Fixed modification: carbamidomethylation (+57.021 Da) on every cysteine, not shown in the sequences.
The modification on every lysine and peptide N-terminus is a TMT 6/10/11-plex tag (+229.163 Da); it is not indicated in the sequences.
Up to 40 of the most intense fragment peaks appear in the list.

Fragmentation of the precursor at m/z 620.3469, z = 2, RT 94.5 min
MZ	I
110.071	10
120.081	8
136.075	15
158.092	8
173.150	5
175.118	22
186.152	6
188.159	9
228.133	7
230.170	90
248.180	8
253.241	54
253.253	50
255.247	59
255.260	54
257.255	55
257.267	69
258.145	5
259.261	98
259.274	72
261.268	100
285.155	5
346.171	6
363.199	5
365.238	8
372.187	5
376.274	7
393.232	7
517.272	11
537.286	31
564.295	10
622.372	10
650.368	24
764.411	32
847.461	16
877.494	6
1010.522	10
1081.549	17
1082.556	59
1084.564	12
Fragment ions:
175.118  y1 +R
363.199  y3 +ST
847.461  y8
393.232  b1 +Y
537.286  b3 +SG
650.368  b4 +I
764.411  b5 +N
877.494  b6 +L
158.092  y1-NH3
346.171  y3-NH3
365.238  a1
622.372  a4
136.075  Y immonium
230.170  cleaved tag
Candidate: YSGINLSTR
Reliability: 0.99
PTMs: only the fixed ones
Molecular formula: C51[13C]4H91N14[15N]O17
Matched intensity: 26%
Measured neutral mass: 1238.679 Da
Specificity: one end was not made by the enzyme

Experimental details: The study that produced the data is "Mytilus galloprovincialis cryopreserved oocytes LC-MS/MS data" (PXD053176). This one is from Mytilus galloprovincialis. Experimental condition: material: oocytes; multiplexed conditions: seawater control, DMSO 1.5 M, ethylene glycol 1.5 M, each cryoprotectant with flash freezing or monitored slow freezing; fraction: 5. Proteins were subjected to digestion with trypsin. The mass spectrometer was LTQ Orbitrap Elite.